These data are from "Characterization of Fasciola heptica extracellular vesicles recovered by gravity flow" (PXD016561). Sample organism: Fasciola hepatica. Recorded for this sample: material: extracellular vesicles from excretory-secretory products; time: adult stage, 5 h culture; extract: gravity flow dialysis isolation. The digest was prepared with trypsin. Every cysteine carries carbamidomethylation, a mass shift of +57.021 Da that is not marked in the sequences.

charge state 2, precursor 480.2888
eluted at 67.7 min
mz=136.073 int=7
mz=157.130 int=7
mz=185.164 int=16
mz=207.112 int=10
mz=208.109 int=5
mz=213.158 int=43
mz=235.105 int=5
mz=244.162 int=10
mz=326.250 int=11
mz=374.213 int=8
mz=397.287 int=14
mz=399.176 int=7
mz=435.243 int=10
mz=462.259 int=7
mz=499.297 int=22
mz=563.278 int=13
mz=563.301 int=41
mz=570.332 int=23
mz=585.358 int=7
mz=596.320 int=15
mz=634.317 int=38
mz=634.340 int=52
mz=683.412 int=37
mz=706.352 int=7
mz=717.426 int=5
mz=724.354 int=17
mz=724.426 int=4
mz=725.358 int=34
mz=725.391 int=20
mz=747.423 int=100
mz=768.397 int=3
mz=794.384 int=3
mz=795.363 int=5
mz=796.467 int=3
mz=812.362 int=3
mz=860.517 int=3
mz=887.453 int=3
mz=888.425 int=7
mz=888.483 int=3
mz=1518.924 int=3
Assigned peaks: y(3) +LM[Oxidation]R (435.24); y(5) +GA (563.30); y(6) +A (634.34); y(7) +L (747.42); y(7)++ (374.21); y(8) +L (860.52); b(2) +VL (213.16); b(3) +L (326.25); b(4) +A (397.29); a(2) (185.16)
Call: VLLAGALM[Oxidation]R - 99%
PTMs: oxidation on M8
Monoisotopic mass: 958.5634 Da
Precursor error: -0.3 ppm
Explained intensity: 47%
Bond coverage: 5 of 8
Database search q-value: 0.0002
Protein's organism: Fasciola hepatica
Precursor neutral mass: 958.563 Da